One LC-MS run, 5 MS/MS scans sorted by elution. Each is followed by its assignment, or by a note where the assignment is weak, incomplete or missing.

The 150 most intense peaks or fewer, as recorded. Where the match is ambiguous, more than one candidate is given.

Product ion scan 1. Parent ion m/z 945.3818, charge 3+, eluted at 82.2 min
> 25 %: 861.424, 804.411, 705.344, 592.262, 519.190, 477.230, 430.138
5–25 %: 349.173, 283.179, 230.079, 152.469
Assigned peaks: 349.173 y3; 477.230 y4; 592.262 y5; 705.344 y6; 804.411 y7; 861.424 y8; 519.190 b5; 430.138 b4-H2O; 230.079 int(ND)
Assignment: DC[Carbamidomethyl]TAAWGDGFTC[Carbamidomethyl]ADTNNDGVIDQSDK as its M+1 isotope
Reliability: medium, 80%
Alternative assignments: DC[Carbamidomethyl]TAAWGDGFTC[Carbamidomethyl]ADTN[Deamidated]NDGVIDQSDK (very low, 5%); another sequence or form (very low, 15%)
Protein: Chitin-binding type-1 domain-containing protein (THAPS_12594, B5YLV4)
Neutral mass: 2833.124 Da (M+1 peak)

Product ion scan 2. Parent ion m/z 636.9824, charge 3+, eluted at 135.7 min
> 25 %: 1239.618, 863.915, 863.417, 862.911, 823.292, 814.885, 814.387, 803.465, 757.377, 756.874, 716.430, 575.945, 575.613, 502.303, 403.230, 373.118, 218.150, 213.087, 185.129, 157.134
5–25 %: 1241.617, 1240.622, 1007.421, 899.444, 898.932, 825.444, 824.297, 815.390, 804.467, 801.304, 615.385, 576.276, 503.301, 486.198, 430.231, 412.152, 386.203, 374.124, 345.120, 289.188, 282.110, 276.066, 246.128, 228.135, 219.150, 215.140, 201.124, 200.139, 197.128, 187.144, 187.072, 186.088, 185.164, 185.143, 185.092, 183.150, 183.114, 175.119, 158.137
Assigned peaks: 218.150 y2; 289.188 y3; 403.230 y4; 502.303 y5; 615.385 y6; 716.430 y7; 803.465 y8; 1239.618 y12; 756.874 y14^2; 814.387 y15^2; 862.911 y16^2; 575.613 y16^3; 185.129 b2; 1007.421 b9; 200.139 y2-H2O; 201.124 y2-NH3; 386.203 y4-NH3; 157.134 a2; 185.092 int(PD-CO); 186.088 int(NA); 187.144 int(TL-CO); 197.128 int(TL-H2O); 213.087 int(PD); 215.140 int(TL); 276.066 int(DC[Carbamidomethyl]); 373.118 int(PDC[Carbamidomethyl]); 158.137 a2+i; 374.124 int(PDC[Carbamidomethyl])+i; 503.301 y5+i; 575.945 y16^3+i; 576.276 y16^3+2i; 757.377 y14^2+i; 804.467 y8+i; 814.885 y15^2+i; 815.390 y15^2+2i; 863.417 y16^2+i; 863.915 y16^2+2i; 1240.622 y12+i; 1241.617 y12+2i
Assignment: LAPDC[Carbamidomethyl]IGEEVSTLVNAAK with a sodium ion in place of a proton (+21.982 Da) (unlocalised)
Reliability: fairly high, 90%
Alternative assignments: none
Protein: Phosphoglycerate kinase (THAPS_270304, B5YN92)
Neutral mass: 1907.925 Da

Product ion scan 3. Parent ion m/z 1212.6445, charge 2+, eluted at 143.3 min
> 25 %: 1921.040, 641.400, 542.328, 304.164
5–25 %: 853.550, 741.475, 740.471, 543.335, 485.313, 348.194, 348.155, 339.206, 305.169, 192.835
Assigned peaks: 485.313 y5; 542.328 y6; 641.400 y7; 740.471 y8; 853.550 y9; 304.164 b3; 339.206 int(GPIA); 348.155 int(SPY); 348.194 int(FIS); 305.169 b3+i; 543.335 y6+i; 741.475 y8+i
Assignment: GVFISPYSTEFDNILVVGPIAGK as its M+1 isotope
Reliability: medium, 80%
Alternative assignments: GVFISPYSTEFDN[Deamidated]ILVVGPIAGK (very low, 10%)
Neutral mass: 2423.274 Da (M+1 peak)

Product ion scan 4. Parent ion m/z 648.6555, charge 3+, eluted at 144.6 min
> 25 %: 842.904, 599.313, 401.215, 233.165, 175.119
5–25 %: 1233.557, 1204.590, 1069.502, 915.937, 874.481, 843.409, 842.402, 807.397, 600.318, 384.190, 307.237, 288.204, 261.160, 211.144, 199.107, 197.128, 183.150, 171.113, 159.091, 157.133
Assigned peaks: 175.119 y1; 401.215 y3; 599.313 y5; 842.402 y15^2; 915.937 y16^2; 261.160 b2; 1069.502 b10; 384.190 y3-NH3; 233.165 a2; 171.113 int(AV); 183.150 int(IP-CO); 199.107 int(PT); 211.144 int(IP); 600.318 y5+i; 842.904 y15^2+i; 843.409 y15^2+2i
Assignment: IFALMDAVDAYIPTPER + a sodium ion in place of a proton (+21.982 Da) (site open)
Reliability: low, 40%
Alternative assignments: another sequence or form (low, 60%)
Neutral mass: 1942.945 Da

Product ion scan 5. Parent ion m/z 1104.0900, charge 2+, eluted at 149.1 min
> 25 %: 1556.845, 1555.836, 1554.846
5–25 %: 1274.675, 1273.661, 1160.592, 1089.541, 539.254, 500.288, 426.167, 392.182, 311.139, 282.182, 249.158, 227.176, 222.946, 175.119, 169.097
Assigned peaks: 175.119 y1; 1089.541 y9; 1160.592 y10; 1273.661 y11; 1554.846 y14; 392.182 b3; 539.254 b4; 169.097 int(PA); 227.176 int(IL); 282.182 int(LPA); 311.139 int(YF); 426.167 int(DYF); 1274.675 y11+i
Assignment: LDYFLPAILALEETVEVDR as its M+1 isotope
Reliability: fairly high, 90%
Alternative assignments: none
Calculated mass: 2205.1569 Da
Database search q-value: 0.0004
Protein: Ion transport domain-containing protein (THAPSDRAFT_23036, B8C5D9)
Neutral mass: 2206.165 Da (M+1 peak)

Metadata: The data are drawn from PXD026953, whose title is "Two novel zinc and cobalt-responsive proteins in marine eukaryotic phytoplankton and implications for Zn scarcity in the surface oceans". Sample conditions: organism: Thalassiosira pseudonana; strain: CCMP1335; material: whole cells; treatment: cobalt added (no zinc); time: log phase; medium: EDTA-buffered trace metal seawater medium. The protease here was trypsin. Spectra were acquired on Q Exactive.